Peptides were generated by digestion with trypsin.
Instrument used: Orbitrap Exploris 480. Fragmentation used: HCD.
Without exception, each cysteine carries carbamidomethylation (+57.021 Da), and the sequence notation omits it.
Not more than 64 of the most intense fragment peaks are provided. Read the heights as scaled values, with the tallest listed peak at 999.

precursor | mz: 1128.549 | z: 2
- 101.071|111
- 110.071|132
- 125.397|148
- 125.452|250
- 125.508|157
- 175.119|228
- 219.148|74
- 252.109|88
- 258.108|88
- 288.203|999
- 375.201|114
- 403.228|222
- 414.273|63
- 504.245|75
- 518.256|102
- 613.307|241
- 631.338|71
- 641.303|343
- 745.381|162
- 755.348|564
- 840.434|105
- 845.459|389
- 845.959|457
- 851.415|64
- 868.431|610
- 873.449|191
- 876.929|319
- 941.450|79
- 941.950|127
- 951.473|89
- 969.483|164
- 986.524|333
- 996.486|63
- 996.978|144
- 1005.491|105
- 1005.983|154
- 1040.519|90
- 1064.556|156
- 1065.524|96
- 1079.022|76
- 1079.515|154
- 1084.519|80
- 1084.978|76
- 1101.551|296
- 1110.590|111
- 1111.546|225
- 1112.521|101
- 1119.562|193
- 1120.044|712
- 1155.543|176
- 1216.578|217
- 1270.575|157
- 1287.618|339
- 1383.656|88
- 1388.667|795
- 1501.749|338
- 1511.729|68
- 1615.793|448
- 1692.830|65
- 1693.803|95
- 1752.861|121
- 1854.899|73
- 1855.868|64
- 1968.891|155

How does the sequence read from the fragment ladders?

The uncharged mass of the precursor at m/z 1128.549 (2+) is 2255.083 Da.

y series read C-terminus first; origin at water plus a proton (19.018):
y1 175.119: +156.101 = R
y2 288.203: +113.084 = L/I
y3 403.228: +115.025 = D
y4 518.256: +115.028 = D
y5 631.338: +113.082 = L/I
y6 745.381: +114.043 = N
y7 873.449: +128.068 = Q
y8 986.524: +113.075 = L/I
y9 1101.551: +115.027 = D
y10 1216.578: +115.027 = D
y11 1287.618: +71.040 = A
y12 1388.667: +101.049 = T
y13 1501.749: +113.082 = L/I
y14 1615.793: +114.044 = N
y15 1752.861: +137.068 = H
Remainder from the last y ion to MH+: 503.23 = residues not identified by this step

b series, read from the N-terminus, starting from a proton (1.007):
b? 375.201: +374.194 = residues not identified by this step
b? 504.245: +129.044 = E
b? 641.303: +137.058 = H
b? 755.348: +114.045 = N
b? 868.431: +113.083 = L/I
b? 969.483: +101.052 = T
b? 1040.519: +71.036 = A
b? 1155.543: +115.024 = D
b? 1270.575: +115.032 = D
b? 1383.656: +113.081 = L/I
b? 1511.729: +128.073 = Q
b? 1968.891: +457.162 = residues not identified by this step
The last b ion falls 269.19 short of MH+ minus water, which corresponds to a gap that fits L/I + R (order open)

Sequence with mass gaps: (374.194 Da)EHNLTADDLQNLDDLR. L is written for L/I.

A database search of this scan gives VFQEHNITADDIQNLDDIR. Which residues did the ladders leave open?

VFQ accounts for the 374.194 gap (calc. 374.195).
Total: 2255.082 Da calculated, 2255.083 Da from the precursor.

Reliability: 99%
Fragment ions: 101.071 [imm(Q)], 110.071 [imm(H)], 175.119 [y1], 219.148 [a2], 252.109 [internal HN], 258.108 [internal QE], 288.203 [y2], 375.201 [b3], 403.228 [y3], 504.245 [b4], 518.256 [y4], 613.307 [a5], 631.338 [y5], 641.303 [b5], 745.381 [y6], 755.348 [b6], 840.434 [a7], 851.415 [b7-17], 868.431 [b7], 873.449 [y7], 876.929 [y15^2], 941.450 [y16^2], 941.950 [y16^2+i], 951.473 [b8-18], 969.483 [b8], 986.524 [y8], 996.486 [y17-18^2], 996.978 [y17-17^2], 1005.491 [y17^2], 1040.519 [b9], 1079.022 [y18^2], 1079.515 [y18^2+i], 1084.519 [y9-17], 1101.551 [y9], 1120.044 [parent-17^2], 1155.543 [b10], 1216.578 [y10], 1270.575 [b11], 1287.618 [y11], 1383.656 [b12], 1388.667 [y12], 1501.749 [y13], 1511.729 [b13], 1615.793 [y14], 1752.861 [y15], 1968.891 [b17]